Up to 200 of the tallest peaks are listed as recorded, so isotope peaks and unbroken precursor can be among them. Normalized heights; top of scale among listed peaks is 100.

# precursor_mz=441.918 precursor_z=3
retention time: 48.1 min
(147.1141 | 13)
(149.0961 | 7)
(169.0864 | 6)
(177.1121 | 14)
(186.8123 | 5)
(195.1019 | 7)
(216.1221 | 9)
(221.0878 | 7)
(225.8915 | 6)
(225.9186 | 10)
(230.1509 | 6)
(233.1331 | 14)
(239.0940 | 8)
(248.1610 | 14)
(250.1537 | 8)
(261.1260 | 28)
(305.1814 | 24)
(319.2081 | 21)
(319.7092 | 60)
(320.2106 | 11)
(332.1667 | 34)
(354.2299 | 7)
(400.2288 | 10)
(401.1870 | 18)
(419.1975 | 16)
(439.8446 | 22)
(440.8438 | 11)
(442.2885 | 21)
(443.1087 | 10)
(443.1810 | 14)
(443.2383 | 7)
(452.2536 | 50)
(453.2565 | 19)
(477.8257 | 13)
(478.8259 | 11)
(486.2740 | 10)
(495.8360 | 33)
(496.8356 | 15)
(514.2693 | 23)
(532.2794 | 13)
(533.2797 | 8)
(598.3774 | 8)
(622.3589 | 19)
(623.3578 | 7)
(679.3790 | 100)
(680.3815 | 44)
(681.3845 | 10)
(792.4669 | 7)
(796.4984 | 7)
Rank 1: M[Oxidation]LASLIGGIFGTK
Estimated confidence: 0.99
PTMs: oxidation on M1
Theoretical neutral mass: 1322.7268 Da
Explained intensity: 55%
Backbone bonds with an ion: 10 of 12
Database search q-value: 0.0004
Annotated peaks:
y1: 147.1141
y2-H2O: 230.1509
a2: 233.1331
y2: 248.1610
b2: 261.1260
y3: 305.1814
b3: 332.1667
b4-H2O: 401.1870
b4: 419.1975
y4: 452.2536
y4 M+1: 453.2565
b5-H2O: 514.2693
b5: 532.2794
b5 M+1: 533.2797
y6: 622.3589
y6 M+1: 623.3578
y7: 679.3790
y7 M+1: 680.3815
y7 M+2: 681.3845
y8: 792.4669

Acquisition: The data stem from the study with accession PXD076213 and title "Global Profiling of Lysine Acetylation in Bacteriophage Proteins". Proteins were cut into peptides with trypsin. The peptide ions were fragmented by HCD; the mass spectrometer was Q Exactive HF.